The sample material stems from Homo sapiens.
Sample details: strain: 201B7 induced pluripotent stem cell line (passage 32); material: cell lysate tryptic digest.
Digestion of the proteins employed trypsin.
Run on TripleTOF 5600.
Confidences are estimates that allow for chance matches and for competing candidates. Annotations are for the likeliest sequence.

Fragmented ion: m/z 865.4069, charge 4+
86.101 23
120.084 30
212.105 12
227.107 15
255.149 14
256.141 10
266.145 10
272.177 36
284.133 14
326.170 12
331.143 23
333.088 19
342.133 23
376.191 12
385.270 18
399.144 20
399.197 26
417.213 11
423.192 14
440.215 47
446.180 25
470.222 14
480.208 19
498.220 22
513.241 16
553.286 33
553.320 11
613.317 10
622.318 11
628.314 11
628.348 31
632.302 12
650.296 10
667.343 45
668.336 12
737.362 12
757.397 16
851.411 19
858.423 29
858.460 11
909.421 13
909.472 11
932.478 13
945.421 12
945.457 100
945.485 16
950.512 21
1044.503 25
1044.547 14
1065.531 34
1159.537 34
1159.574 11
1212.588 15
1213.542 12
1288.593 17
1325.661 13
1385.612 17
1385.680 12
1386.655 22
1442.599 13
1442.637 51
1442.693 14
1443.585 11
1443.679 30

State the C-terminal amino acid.
R, that is, arginine.

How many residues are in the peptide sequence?
31 amino acid residues.

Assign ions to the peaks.
  272.177 y_2
  628.348 y_5
  757.397 y_6
  858.423 y_7
  945.457 y_8
  1044.547 y_9
  1159.574 y_10
  1288.593 y_11
  1385.680 y_12
  1442.693 y_13
  212.105 b_2
  440.215 b_4
  667.343 b_6
  851.411 b_8
  950.512 b_9
  1065.531 b_10
  1212.588 b_11
  1325.661 b_12
  255.149 y_2-NH3
  423.192 b_4-NH3
  932.478 b_9-H2O
  227.107 int. PE
  333.088 int. DC(+57.02)G
  342.133 int. PED
  376.191 int. DFL
  120.084 imm(F)

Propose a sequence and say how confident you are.
- NPLDINPSVDFLFDC(+57.02)GLVGPEDVSTEQDLPR (prob. 0.99)

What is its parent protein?
Zinc finger MYM-type protein 3 (ZMYM3, Q14202), residues 1003 to 1033.